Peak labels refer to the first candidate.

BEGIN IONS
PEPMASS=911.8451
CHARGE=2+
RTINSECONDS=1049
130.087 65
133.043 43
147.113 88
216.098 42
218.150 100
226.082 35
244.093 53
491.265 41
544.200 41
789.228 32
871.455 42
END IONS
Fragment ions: y1 at 147.11, y2 at 218.15, y4 at 491.27, b2 at 244.09, b5 at 544.20, y1-NH3 at 130.09, b2-H2O at 226.08, a2 at 216.10, imm. C(cam) at 133.04
Peptide call: NEDNAC(cam)HC(cam)SEDC(cam)LAK (90%)
Mods: carbamidomethylation on C6, carbamidomethylation on C8 and carbamidomethylation on C12 | Molecular formula: C68H107N23O30S3 | Calculated mass: 1821.6716 Da | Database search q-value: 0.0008 | Source protein: Autotaxin (ENPP2, A0A3Q2HYR4) | Position in protein: 184-198 | Taxon: Equus caballus

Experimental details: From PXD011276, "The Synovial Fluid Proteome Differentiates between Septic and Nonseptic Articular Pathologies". Sample species: Equus caballus. Sample details: material: synovial fluid; health: osteochondrosis; extract: ProteoMiner low-abundance protein enrichment, on-bead tryptic digest. Digestion of the proteins employed trypsin. These spectra were measured on Q Exactive.